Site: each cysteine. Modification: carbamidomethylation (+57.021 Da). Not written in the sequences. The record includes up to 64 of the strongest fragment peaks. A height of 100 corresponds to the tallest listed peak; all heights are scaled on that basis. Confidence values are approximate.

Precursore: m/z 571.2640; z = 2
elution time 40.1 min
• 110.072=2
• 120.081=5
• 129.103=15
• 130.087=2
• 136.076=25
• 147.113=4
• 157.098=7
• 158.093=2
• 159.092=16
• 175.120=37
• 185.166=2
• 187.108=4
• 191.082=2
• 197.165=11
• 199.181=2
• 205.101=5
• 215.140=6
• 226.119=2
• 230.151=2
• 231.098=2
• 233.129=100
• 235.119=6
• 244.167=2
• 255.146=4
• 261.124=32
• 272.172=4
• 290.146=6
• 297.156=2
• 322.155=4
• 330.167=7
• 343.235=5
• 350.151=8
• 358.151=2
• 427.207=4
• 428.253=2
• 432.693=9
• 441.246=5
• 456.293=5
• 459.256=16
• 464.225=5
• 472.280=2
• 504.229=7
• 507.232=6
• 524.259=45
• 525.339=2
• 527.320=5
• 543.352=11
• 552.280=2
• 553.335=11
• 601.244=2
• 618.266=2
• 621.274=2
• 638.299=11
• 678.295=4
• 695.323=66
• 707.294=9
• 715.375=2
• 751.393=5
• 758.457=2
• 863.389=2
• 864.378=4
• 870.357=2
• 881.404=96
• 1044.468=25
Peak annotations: 175.12 y1 +R, 290.15 y2 +D, 427.21 y3 +H, 524.26 y4 +P, 638.30 y5 +N, 695.32 y6 +G, 881.40 y7 +W, 1044.47 y8 +Y, 261.12 b2 +PY, 504.23 b4 +WG, 618.27 b5 +N, 158.09 y1-NH3, 507.23 y4-NH3, 621.27 y5-NH3, 678.30 y6-NH3, 863.39 y7-H2O, 864.38 y7-NH3, 432.69 y7-NH3++, 601.24 b5-NH3, 233.13 a2, 235.12 internal PH, 322.16 internal YW-CO, 350.15 internal YW, 358.15 internal WGN, 110.07 imm(H), 136.08 imm(Y), 159.09 imm(W)
Call: PYWGNPHDR 0.99
Monoisotopic mass: 1140.5101 Da; Cleavages seen: 8 of 8; Precursor neutral mass: 1140.513 Da

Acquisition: Sampled organism(s): Homo sapiens. The data were collected using HCD fragmentation.